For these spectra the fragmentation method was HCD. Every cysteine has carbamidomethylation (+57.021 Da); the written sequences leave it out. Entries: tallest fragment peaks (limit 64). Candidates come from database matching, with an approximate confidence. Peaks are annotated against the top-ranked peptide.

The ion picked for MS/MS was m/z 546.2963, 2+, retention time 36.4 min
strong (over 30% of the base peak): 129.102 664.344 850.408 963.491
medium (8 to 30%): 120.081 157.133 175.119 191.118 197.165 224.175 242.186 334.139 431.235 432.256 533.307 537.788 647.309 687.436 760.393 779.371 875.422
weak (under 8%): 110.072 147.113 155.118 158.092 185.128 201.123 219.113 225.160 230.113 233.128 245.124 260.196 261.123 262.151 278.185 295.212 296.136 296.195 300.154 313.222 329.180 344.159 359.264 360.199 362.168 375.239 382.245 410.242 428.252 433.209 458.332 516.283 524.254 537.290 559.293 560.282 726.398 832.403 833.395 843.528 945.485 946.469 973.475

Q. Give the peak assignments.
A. [(175.119, "y1 +R"), (262.151, "y2 +S"), (375.239, "y3 +L"), (432.256, "y4 +G"), (533.307, "y5 +T"), (664.344, "y6 +M"), (779.371, "y7 +D"), (850.408, "y8 +A"), (963.491, "y9 +L"), (242.186, "b2 +KL"), (313.222, "b3 +A"), (428.252, "b4 +D"), (559.293, "b5 +M"), (158.092, "y1-NH3"), (245.124, "y2-NH3"), (516.283, "y5-NH3"), (832.403, "y8-H2O"), (945.485, "y9-H2O"), (946.469, "y9-NH3"), (224.175, "b2-H2O"), (225.160, "b2-NH3"), (295.212, "b3-H2O"), (296.195, "b3-NH3"), (410.242, "b4-H2O"), (537.290, "p-H2O++"), (537.788, "p-NH3++"), (157.133, "LA-CO internal"), (185.128, "LA internal"), (201.123, "LS internal"), (300.154, "LAD internal")]

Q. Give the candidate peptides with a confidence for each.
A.
1) KLADMTGLSR [very high, 99%]

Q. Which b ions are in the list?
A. b2, b3, b4 and b5.

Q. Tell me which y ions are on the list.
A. y1, y2, y3, y4, y5, y6, y7, y8 and y9.